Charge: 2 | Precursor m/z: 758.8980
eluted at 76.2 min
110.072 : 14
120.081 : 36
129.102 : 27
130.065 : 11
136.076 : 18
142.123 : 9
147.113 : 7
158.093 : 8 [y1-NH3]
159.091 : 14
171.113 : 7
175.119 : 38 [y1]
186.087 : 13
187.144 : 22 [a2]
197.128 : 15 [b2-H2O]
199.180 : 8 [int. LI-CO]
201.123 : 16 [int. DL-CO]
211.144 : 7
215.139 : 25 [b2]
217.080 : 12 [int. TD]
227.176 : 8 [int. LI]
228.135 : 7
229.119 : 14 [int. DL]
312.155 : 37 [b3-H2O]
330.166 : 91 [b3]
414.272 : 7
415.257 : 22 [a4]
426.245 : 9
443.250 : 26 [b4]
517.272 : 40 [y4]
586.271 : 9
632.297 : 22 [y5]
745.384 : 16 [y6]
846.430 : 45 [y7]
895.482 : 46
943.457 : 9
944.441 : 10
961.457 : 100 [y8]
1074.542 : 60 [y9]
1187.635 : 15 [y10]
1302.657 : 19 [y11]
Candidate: ITDLIDTLDVNER 99%
Modifications: none | Molecular formula: C64H109N17O25 | Calculated mass: 1515.7781 Da | Matched intensity: 72% | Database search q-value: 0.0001 | Protein match: C1q domain-containing protein (DPMN_138167, A0A9D4G6T6) | Protein positions: 55-67 | Organism: Dreissena polymorpha | Order taken from the database: I1-T2, V10-E12

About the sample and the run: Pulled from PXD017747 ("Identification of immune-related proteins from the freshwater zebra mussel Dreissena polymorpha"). organism=Dreissena polymorpha. The protease used was trypsin. What were the spectra measured on? Q Exactive HF.